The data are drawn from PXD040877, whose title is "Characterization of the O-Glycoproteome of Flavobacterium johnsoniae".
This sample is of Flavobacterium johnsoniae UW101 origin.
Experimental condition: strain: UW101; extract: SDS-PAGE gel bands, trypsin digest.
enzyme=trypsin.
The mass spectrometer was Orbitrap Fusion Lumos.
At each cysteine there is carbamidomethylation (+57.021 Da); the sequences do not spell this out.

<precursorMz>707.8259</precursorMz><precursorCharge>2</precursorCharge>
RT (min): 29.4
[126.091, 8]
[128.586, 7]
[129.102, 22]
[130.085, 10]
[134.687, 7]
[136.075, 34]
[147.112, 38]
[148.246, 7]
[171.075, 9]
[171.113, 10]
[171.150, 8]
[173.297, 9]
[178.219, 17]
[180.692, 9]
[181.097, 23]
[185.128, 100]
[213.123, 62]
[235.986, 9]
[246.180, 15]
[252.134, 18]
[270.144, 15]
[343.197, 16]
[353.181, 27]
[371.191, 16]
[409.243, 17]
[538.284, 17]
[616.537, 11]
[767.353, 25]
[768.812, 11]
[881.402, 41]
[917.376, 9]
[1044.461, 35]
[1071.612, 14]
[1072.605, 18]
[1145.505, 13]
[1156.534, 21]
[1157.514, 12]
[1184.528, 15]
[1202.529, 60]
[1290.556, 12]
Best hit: (+26)-VSGTYNNDEYVK
Probability correct: 80%
Measured neutral mass: 1413.637 Da
Matched peaks: a2 = 185.128; b2 = 213.123; y10 = 1202.529; y7 = 881.402; y1 = 147.112; y8 = 1044.461; immonium Y = 136.075; b4-H2O = 353.181; y6 = 767.353; y1-H2O = 129.102; b3-H2O = 252.134; y3 = 409.243; y4 = 538.284; a4 = 343.197; b4 = 371.191; b3 = 270.144; y10-H2O = 1184.528; y2 = 246.180; y9 = 1145.505; y1-NH3 = 130.085; b1 = 126.091